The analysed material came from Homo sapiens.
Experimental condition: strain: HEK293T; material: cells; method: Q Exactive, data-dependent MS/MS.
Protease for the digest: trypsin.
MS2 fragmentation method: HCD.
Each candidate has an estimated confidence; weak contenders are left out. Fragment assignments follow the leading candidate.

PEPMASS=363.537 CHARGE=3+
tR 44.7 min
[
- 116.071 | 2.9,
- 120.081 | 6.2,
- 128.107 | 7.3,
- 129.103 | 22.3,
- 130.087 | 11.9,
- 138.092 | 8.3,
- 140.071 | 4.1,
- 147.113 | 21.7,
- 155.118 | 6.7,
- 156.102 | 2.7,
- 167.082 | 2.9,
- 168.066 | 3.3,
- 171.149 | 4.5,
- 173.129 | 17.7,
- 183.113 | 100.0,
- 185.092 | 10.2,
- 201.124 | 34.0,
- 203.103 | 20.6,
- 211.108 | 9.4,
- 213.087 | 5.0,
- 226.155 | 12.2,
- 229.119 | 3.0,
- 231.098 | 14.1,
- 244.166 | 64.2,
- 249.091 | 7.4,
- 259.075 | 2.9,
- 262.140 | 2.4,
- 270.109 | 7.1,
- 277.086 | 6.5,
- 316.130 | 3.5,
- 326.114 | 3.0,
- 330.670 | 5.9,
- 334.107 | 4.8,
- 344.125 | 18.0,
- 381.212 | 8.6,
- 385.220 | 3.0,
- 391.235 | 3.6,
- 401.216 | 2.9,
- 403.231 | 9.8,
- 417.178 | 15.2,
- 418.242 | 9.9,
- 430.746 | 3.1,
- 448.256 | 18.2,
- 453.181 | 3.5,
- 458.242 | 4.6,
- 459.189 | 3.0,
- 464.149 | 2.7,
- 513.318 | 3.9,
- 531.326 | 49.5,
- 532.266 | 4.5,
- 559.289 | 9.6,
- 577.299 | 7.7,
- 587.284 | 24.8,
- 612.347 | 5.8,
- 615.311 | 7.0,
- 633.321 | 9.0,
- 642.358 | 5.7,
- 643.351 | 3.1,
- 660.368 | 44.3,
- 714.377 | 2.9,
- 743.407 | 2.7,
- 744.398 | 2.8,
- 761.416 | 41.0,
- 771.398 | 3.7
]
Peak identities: 147.113 y1 | 262.140 y2 | 418.242 y3 | 531.326 y4 | 660.368 y5 | 761.416 y6 | 381.212 y6++ | 430.746 y7++ | 229.119 b2 | 129.103 y1-H2O | 130.087 y1-NH3 | 401.216 y3-NH3 | 513.318 y4-H2O | 642.358 y5-H2O | 743.407 y6-H2O | 211.108 b2-H2O | 201.124 a2 | 385.220 internal IRD
Best match: EVVTEIRDK [0.99]
PTMs: none
Elemental formula: C46H81N13O17
Monoisotopic mass: 1087.5873 Da
Backbone bonds with an ion: 7 of 8
Protein match: RNA-binding protein NOB1 (NOB1, Q9ULX3)
Residues: 32-40
Protein's organism: Homo sapiens